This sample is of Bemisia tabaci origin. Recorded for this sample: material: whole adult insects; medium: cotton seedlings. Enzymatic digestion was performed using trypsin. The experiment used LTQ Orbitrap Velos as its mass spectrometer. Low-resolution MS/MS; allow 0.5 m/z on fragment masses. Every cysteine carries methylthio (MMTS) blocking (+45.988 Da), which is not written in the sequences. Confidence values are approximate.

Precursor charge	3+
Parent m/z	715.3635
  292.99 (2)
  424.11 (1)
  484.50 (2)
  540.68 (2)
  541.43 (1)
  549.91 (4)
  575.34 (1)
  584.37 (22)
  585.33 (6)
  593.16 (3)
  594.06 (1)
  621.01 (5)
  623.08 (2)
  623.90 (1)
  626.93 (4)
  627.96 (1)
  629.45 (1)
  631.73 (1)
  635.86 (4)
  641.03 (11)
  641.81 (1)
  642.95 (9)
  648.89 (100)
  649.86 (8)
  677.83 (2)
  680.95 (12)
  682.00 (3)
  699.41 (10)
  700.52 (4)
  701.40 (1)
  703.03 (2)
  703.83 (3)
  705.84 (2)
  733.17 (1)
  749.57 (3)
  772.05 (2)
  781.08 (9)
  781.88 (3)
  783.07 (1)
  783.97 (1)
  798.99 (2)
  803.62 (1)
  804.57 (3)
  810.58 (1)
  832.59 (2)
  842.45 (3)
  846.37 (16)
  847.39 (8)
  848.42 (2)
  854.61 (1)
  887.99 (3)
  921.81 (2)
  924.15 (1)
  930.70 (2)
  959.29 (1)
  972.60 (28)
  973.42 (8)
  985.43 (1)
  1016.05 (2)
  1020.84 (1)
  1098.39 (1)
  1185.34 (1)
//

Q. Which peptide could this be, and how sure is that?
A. LSPYSVHQEGSLFDPAIQR (confidence 0.99)

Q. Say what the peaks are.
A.
540.68  b10-H2O^2
549.91  b10^2
584.37  y5
585.33  y5 isotope
593.16  b11^2
641.03  b12-H2O^2
648.89  y17^3
680.95  y12^2
699.41  y6
700.52  y6 isotope
749.57  y13^2
772.05  b14-H2O^2
781.08  b14^2
842.45  y15^2
846.37  y7
847.39  y7 isotope
921.81  b17^2
972.60  y17^2

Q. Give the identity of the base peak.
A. m/z 648.89: y17^3, the last 17 residues (PYSVHQEGSLFDPAIQR), charge 3+.

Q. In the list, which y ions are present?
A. y5, y6, y7, y12, y13, y15 and y17.

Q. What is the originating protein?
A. NADH dehydrogenase [ubiquinone] 1 beta subcomplex subunit 4 (BEMITA_LOCUS3239, A0A9P0A5X0), residues 41 to 59.

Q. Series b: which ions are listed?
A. b10, b11, b14 and b17.